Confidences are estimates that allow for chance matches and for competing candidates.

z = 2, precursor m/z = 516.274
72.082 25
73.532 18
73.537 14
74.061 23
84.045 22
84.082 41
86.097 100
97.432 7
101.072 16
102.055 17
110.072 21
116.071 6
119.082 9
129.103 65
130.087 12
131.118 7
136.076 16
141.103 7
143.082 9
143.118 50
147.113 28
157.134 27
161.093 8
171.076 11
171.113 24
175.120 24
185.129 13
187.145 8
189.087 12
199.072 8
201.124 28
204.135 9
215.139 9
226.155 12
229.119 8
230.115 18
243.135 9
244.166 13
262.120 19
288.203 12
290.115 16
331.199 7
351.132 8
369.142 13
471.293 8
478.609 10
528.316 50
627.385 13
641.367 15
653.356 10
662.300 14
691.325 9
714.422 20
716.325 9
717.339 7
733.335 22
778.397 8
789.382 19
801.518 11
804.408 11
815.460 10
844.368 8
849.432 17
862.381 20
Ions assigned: [(147.113, "y(1)"), (471.293, "y(4)"), (528.316, "y(5)"), (627.385, "y(6)"), (714.422, "y(7)"), (815.460, "y(8)"), (129.103, "y(1)-18"), (130.087, "y(1)-17"), (199.072, "b(2)-18"), (102.055, "a(1)"), (189.087, "a(2)"), (72.082, "imm(V)"), (74.061, "imm(T)"), (84.045, "imm(E-18)"), (84.082, "imm(K-17)"), (101.072, "imm(Q)")]
Hits:
1) ESTSVGPQVK	confident
Modifications: none
Chemical formula: C43H74N12O17
Monoisotopic mass: 1030.5295 Da
Share of listed intensity explained: 33%
Cleavages seen: 6 of 9
Organism: Mus musculus
Measured neutral mass: 1030.533 Da
Stretches of unproven order: E1-S2, P7-V9

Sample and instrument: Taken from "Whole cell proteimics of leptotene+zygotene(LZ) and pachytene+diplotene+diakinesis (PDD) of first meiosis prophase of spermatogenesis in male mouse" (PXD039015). The sample under study is from Mus musculus. Peptides were generated by digestion with trypsin. Instrument: Q Exactive Plus, HCD.